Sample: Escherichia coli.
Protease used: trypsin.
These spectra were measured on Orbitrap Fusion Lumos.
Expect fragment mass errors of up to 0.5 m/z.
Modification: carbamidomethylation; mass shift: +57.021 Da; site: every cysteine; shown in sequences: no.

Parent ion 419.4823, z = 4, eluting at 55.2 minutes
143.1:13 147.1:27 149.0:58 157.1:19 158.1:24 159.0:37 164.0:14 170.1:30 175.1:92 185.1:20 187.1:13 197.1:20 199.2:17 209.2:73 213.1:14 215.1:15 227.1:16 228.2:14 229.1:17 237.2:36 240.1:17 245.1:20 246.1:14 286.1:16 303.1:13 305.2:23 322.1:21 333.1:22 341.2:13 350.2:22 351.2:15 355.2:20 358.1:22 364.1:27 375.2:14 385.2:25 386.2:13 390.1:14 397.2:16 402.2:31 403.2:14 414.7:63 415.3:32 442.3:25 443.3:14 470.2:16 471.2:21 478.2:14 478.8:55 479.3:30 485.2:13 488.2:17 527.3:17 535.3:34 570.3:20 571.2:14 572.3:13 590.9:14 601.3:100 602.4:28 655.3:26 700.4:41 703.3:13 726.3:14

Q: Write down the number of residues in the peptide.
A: Length: 13 residues.

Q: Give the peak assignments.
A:
mz,ion
147.1,y1 +K
303.1,y2 +R
402.2,y3 +V
237.2,y4 2+ +A
570.3,y5 +P
364.1,y6 2+ +R
478.8,y8 2+ +TE
535.3,y9 2+ +L
350.2,b2 +WY
478.2,b3 +Q
322.1,a2
415.3,p-H2O 4+
159.0,imm W

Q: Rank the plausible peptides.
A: WYQQLTERPAVRK
ID confidence: secure

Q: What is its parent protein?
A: Glutathione S-transferase GstB (gstB, P0ACA7), residues 189 to 201.